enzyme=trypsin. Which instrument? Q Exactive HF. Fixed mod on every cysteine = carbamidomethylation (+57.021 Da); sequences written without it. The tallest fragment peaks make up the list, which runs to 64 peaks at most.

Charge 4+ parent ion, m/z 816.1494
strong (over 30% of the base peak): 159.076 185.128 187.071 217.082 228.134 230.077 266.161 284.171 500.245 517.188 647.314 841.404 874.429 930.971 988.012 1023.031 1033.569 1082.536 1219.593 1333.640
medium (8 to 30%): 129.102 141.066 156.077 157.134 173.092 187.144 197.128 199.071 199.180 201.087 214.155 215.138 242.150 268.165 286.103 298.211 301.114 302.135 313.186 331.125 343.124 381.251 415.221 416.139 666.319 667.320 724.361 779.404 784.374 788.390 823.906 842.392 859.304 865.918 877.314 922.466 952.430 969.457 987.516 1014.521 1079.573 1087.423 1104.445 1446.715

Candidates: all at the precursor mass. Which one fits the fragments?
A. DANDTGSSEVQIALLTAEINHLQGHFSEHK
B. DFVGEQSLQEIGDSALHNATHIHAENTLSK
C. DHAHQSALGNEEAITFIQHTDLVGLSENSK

Best fit: A
A count of matched b and y ions gives 23 for A, 2 for B and 0 for C.

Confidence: confident, 99%
Peak labels: [(284.171, "y2 +HK"), (500.245, "y4 +SE"), (647.314, "y5 +F"), (784.374, "y6 +H"), (969.457, "y8 +QG"), (1082.536, "y9 +L"), (1219.593, "y10 +H"), (1333.640, "y11 +N"), (667.320, "y11^2"), (1446.715, "y12 +I"), (788.390, "y13^2 +E"), (823.906, "y14^2 +A"), (874.429, "y15^2 +T"), (930.971, "y16^2 +L"), (987.516, "y17^2 +L"), (1023.031, "y18^2 +A"), (1079.573, "y19^2 +I"), (187.071, "b2 +DA"), (301.114, "b3 +N"), (416.139, "b4 +D"), (517.188, "b5 +T"), (877.314, "b9"), (1104.445, "b11 +VQ"), (129.102, "y1-H2O"), (266.161, "y2-H2O"), (952.430, "y8-NH3"), (865.918, "y15-NH3^2"), (922.466, "y16-NH3^2"), (1014.521, "y18-NH3^2"), (859.304, "b9-H2O"), (1087.423, "b11-NH3"), (159.076, "a2"), (157.134, "int(IA-CO)"), (173.092, "int(TA)"), (185.128, "int(IA)"), (187.144, "int(LT-CO)"), (197.128, "int(LT-H2O)"), (199.071, "int(DT-H2O)"), (201.087, "int(AE)"), (214.155, "int(QI-CO)"), (215.138, "int(LT)"), (217.082, "int(DT)"), (228.134, "int(VQ)"), (230.077, "int(ND)"), (242.150, "int(QI)"), (298.211, "int(IAL)"), (302.135, "int(TAE)"), (313.186, "int(QIA)"), (331.125, "int(NDT)"), (415.221, "int(LTAE)"), (988.012, "y17^2 13C")]